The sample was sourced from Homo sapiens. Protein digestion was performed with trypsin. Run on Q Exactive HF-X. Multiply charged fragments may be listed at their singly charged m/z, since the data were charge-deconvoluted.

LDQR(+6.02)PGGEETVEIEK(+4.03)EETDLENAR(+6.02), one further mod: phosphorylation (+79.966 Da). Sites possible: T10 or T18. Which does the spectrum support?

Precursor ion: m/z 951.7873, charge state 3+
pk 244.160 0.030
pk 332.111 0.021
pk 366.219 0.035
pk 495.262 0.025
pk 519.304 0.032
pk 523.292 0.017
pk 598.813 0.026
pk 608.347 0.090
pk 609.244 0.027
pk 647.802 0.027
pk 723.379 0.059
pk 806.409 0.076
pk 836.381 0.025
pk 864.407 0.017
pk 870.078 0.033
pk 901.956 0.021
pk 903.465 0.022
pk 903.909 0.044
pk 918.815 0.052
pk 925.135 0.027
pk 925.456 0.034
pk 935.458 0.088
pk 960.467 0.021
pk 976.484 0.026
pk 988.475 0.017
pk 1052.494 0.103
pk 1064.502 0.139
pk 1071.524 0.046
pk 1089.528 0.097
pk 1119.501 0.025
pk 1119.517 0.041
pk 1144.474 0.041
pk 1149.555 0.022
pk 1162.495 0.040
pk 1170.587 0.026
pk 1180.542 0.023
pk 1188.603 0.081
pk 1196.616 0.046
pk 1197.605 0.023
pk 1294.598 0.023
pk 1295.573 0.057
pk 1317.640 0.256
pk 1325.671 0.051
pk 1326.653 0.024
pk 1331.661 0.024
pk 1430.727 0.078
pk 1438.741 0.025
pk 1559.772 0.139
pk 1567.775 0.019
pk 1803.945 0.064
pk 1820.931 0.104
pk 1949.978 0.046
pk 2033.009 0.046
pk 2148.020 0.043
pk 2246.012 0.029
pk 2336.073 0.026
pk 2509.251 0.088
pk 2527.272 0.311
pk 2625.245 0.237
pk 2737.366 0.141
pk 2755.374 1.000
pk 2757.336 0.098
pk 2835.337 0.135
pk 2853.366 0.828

The site is T18, that is, LDQR(+6.02)PGGEETVEIEK(+4.03)EET(+79.97)DLENAR(+6.02). It is T18, and not T10, that fits b12 at 1317.640, b14 at 1559.772 and b16 at 1820.931.

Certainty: very strong, 99%
Identified fragments: 366.219: y3 | 495.262: y4 | 608.347: y5 | 723.379: y6 | 1294.598: y10 | 647.802: y10^2 | 1119.501: y19^2 | 2625.245: y22 | 519.304: b4 | 988.475: b9 | 1089.528: b10 | 1188.603: b11 | 1317.640: b12 | 1430.727: b13 | 1559.772: b14 | 1820.931: b16 | 1949.978: b17 | 2246.012: b19 | 806.409: y7-H3PO4 | 935.458: y8-H3PO4 | 1064.502: y9-H3PO4 | 1144.474: y9-H2O | 1196.616: y10-H3PO4 | 598.813: y10-H3PO4^2 | 1325.671: y11-H3PO4 | 1438.741: y12-H3PO4 | 1567.775: y13-H3PO4 | 2527.272: y22-H3PO4 | 1071.524: b10-H2O | 1170.587: b11-H2O | 901.956: b16-H2O^2 | 2033.009: b18-H3PO4 | 2148.020: b19-H3PO4 | 2853.366: precursor